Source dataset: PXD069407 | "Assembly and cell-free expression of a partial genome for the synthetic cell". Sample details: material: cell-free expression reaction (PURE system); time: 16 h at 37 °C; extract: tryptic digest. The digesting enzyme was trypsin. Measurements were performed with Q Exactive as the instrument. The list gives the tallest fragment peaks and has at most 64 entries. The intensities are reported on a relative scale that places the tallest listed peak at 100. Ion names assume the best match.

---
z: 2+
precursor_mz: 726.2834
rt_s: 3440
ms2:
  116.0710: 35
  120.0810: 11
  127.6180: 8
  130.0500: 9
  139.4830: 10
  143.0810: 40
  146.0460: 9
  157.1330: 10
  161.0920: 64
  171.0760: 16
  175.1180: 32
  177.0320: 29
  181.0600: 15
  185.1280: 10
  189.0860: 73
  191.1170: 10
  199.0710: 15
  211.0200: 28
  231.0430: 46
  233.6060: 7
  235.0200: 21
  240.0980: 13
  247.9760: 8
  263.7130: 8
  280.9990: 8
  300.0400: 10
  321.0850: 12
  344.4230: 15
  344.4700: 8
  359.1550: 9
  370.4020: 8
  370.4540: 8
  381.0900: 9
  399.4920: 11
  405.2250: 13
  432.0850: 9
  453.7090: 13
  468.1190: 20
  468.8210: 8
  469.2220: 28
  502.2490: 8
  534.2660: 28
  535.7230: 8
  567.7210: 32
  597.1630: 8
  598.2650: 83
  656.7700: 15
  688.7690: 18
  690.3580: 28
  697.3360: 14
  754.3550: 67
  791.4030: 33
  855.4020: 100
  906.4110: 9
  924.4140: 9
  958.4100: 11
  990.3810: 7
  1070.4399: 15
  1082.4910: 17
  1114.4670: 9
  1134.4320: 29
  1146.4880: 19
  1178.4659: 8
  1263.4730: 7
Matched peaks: 175.1180 is y1 +R, 469.2220 is y3 +M[+15.9949]F, 598.2650 is y4 +E, 697.3360 is y5 +V, 754.3550 is y6 +G, 855.4020 is y7 +T, 1263.4730 is y8 +C[+305.0682], 189.0860 is b2 +ST, 597.1630 is b3 +C[+305.0682], 405.2250 is y3-CH4SO, 534.2660 is y4-CH4SO, 690.3580 is y6-CH4SO, 791.4030 is y7-CH4SO, 171.0760 is b2-H2O, 161.0920 is a2, 120.0810 is imm(F)
Candidate: STC[+305.0682]TGVEM[+15.9949]FR (0.90)
Modified residues: glutathionylation on C3 and oxidation on M8; Formula: C56H90N16O23S3; Precursor error: -0.3 ppm; Cleavages seen: 7 of 9; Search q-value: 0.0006